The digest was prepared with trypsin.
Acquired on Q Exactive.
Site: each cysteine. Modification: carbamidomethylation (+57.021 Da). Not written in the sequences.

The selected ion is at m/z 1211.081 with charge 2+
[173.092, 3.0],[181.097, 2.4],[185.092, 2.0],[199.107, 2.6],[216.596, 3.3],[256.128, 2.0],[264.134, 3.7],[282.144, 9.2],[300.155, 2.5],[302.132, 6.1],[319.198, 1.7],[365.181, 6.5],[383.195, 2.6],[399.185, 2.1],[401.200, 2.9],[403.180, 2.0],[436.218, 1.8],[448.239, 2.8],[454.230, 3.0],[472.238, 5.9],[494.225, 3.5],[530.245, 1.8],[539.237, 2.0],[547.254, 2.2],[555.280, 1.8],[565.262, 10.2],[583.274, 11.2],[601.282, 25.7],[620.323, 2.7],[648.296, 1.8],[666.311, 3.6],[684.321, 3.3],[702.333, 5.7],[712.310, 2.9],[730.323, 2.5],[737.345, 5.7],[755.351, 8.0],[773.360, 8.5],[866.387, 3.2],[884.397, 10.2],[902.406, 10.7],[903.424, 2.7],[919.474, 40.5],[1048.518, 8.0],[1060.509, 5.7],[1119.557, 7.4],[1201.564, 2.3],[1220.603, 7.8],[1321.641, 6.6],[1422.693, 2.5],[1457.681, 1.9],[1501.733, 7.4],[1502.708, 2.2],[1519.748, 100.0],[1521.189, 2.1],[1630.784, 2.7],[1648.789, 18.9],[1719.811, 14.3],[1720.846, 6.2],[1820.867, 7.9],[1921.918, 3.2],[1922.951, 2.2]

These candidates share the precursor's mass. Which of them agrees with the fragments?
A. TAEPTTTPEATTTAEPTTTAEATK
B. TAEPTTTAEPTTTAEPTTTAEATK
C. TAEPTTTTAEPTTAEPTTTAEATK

Select B (TAEPTTTAEPTTTAEPTTTAEATK). For the b and y ions, the match counts are 20 for A, 24 for B and 19 for C.

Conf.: 99%
Marked peaks: [(173.092, "b2+"), (181.097, "internal-PT-H2O"), (199.107, "internal-PT"), (282.144, "internal-PTT-H2O"), (300.155, "internal-PTT"), (302.132, "b3+"), (319.198, "y3+"), (399.185, "b4+"), (401.200, "internal-PTTT"), (403.180, "internal-TTAE"), (448.239, "y4+"), (472.238, "internal-PTTTA"), (583.274, "b6-H2O+"), (601.282, "b6+"), (620.323, "y6+"), (684.321, "b7-H2O+"), (702.333, "b7+"), (755.351, "b8-H2O+"), (773.360, "b8+"), (884.397, "b9-H2O+"), (902.406, "b9+"), (919.474, "y9+"), (1048.518, "y10+"), (1060.509, "y21++"), (1119.557, "y11+"), (1201.564, "b12+"), (1220.603, "y12+"), (1321.641, "y13+"), (1422.693, "y14+"), (1501.733, "y15-H2O+"), (1502.708, "b15+"), (1519.748, "y15+"), (1630.784, "y16-H2O+"), (1648.789, "y16+"), (1719.811, "y17+"), (1820.867, "y18+"), (1921.918, "y19+")]